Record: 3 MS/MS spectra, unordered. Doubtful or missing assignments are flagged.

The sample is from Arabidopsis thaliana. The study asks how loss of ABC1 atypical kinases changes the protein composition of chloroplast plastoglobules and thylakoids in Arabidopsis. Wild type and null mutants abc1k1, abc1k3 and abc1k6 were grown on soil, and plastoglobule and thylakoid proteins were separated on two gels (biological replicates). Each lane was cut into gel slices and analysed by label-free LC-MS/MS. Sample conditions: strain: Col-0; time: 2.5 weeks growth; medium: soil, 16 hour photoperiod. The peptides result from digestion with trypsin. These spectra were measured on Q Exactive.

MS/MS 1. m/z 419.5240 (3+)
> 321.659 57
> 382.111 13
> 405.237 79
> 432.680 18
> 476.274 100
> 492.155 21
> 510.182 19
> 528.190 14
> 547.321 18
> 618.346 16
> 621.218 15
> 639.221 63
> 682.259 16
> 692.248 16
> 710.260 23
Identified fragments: 476.274 y4 | 618.346 y6 +AA | 382.111 b3 +E[Cation:Al]LD | 639.221 b5 +EQ | 710.260 b6 +A | 621.218 b5-18 | 692.248 b6-18
Top candidate: ELDEQAAAVMR plus an aluminium ion in place of three protons (+23.958 Da), site not determined
Reliability: weak, 40%

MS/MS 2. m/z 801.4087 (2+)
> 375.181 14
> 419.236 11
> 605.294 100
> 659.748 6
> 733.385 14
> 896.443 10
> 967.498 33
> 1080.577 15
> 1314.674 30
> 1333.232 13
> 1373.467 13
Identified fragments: 605.294 y6 | 733.385 y7 +K | 896.443 y8 +Y | 967.498 y9 +A | 1080.577 y10 +I | 1314.674 y12 +SF
Top candidate: C[+71.0371]ISFIAYKPPSFTG
Reliability: strong, 90%
Protein's organism: Arabidopsis thaliana

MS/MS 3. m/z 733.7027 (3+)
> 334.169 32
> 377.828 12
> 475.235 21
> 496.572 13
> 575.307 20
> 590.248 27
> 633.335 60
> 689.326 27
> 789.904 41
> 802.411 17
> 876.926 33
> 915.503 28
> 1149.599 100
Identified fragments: 475.235 y4 | 590.248 y5 +N[+0.9840] | 689.326 y6 +V | 802.411 y7 +I | 915.503 y8 +L | 1149.599 y10 +PH | 575.307 y10^2+ | 789.904 y15^2+ | 876.926 y16^2+ +C[+71.0371] | 334.169 b3 +YGL
Top candidate: YGLLC[+71.0371]GSDGLPHLIVN[+0.9840]GDQR
Reliability: strong, 90%